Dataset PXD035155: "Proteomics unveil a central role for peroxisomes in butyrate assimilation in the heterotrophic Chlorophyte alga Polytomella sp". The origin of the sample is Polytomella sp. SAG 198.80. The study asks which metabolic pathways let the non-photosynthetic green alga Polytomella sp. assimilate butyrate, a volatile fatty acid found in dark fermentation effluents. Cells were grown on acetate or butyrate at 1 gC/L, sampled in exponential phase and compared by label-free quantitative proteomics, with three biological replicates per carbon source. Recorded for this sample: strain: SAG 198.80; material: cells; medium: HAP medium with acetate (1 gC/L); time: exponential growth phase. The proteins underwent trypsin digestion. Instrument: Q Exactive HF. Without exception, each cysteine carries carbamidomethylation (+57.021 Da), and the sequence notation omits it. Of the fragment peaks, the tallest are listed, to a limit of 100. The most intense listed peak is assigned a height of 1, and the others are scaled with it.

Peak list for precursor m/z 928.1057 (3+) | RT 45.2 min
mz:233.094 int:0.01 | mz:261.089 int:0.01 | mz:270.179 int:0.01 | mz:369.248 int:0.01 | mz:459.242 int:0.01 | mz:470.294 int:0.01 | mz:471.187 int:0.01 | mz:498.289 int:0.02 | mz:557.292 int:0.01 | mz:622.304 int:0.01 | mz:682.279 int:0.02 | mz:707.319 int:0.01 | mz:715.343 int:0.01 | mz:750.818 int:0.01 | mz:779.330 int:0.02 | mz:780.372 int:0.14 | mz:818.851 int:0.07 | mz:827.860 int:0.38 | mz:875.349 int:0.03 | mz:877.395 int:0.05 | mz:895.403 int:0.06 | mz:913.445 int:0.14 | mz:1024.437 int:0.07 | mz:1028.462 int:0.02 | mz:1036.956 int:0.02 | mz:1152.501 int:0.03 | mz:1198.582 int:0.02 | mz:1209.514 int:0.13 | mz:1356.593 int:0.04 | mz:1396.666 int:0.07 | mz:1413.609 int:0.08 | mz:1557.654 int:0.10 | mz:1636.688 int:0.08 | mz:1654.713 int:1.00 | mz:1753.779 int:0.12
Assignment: EMLDATGIVVVPGSGFGQEDGTYHFR
How sure: 99%
Mods: none
Chemical formula: C123H184N32O40S
Theoretical neutral mass: 2781.3068 Da
Mass error: -4.2 ppm
Intensity explained: 87%
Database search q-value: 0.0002
Neutral mass: 2781.295 Da
Residues whose order the peaks leave open: E1-M2, L3-V10, G21-T22, H24-R26
Assigned peaks: 233.094 -> a2, 261.089 -> b2, 270.179 -> int(GIV), 369.248 -> int(GIVV), 459.242 -> y3, 471.187 -> b4-H2O, 622.304 -> y4, 750.818 -> y13 2+, 779.330 -> y14 2+, 780.372 -> y6, 818.851 -> y15-H2O 2+, 827.860 -> y15 2+, 877.395 -> y16 2+, 895.403 -> y7, 1024.437 -> y8, 1152.501 -> y9, 1209.514 -> y10, 1356.593 -> y11, 1413.609 -> y12, 1557.654 -> y14, 1636.688 -> y15-H2O, 1654.713 -> y15, 1753.779 -> y16
Probably co-isolated: GMLEDLSSAPAGSVVLLHGCAHNPTGIDPTPEQWR (4+), giving 715.343 -> y5, 913.445 -> y7, 1198.582 -> y10, 1396.666 -> y12